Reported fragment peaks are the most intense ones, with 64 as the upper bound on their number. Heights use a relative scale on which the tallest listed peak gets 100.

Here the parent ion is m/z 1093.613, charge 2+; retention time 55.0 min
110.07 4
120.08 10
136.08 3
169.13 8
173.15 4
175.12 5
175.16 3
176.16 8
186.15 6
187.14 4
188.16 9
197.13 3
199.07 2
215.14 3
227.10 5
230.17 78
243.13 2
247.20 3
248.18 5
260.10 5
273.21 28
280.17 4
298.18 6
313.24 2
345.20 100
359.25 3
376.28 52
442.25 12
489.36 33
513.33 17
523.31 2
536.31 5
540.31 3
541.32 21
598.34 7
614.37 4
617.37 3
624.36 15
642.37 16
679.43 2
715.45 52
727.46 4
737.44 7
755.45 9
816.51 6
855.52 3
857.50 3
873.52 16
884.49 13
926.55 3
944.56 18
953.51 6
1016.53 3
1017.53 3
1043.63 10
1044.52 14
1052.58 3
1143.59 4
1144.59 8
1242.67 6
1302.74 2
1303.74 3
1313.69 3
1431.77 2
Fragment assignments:
- 169.13: internal-PV-CO
- 187.14: internal-TL-CO
- 197.13: internal-PV
- 215.14: internal-TL
- 227.10: internal-PE
- 230.17: intact tag
- 243.13: internal-LE
- 260.10: internal-C(+57.02)V
- 280.17: internal-PVT-H2O
- 298.18: internal-PVT
- 345.20: b1
- 359.25: y1-NH3
- 376.28: y1
- 442.25: b2
- 489.36: y2
- 513.33: a3
- 523.31: b3-H2O
- 540.31: internal-PVTLE
- 541.32: b3
- 614.37: a4
- 624.36: b4-H2O
- 642.37: b4
- 715.45: y4
- 727.46: a5
- 737.44: b5-H2O
- 755.45: b5
- 816.51: y5
- 855.52: y6-H2O
- 873.52: y6
- 884.49: b6
- 926.55: y7-H2O
- 944.56: y7
- 1016.53: a7
- 1017.53: a7+i
- 1043.63: y8
- 1044.52: b7
- 1143.59: b8
- 1242.67: b9
- 1302.74: y10
- 1313.69: b10
- 1431.77: y11
Proposed sequence: (+229.16)-DPVTLEC(+57.02)VVAGTPELK(+229.16) 99%
Mods: a TMT 6/10/11-plex tag on the N-terminus, carbamidomethylation on C7 and a TMT 6/10/11-plex tag on K16 | Elemental formula: C91[13C]8H166N20[15N]2O30S | Monoisotopic mass: 2185.2070 Da | Cleavages seen: 14 of 15 | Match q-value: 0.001 | Order not shown by the fragments: P13-E14

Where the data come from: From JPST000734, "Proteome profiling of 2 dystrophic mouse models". This one is from Mus musculus. Conditions of this sample: strain: C57BL/6 background; material: tibialis anterior muscle; health: mixed: healthy and Duchenne muscular dystrophy models; time: 80 weeks of age; multiplexed genotypes: wild type, mdx, mdx52 (3 mice each); fraction: IEF fraction 21. Enzyme: trypsin. Spectra from Q Exactive, fragmentation method HCD.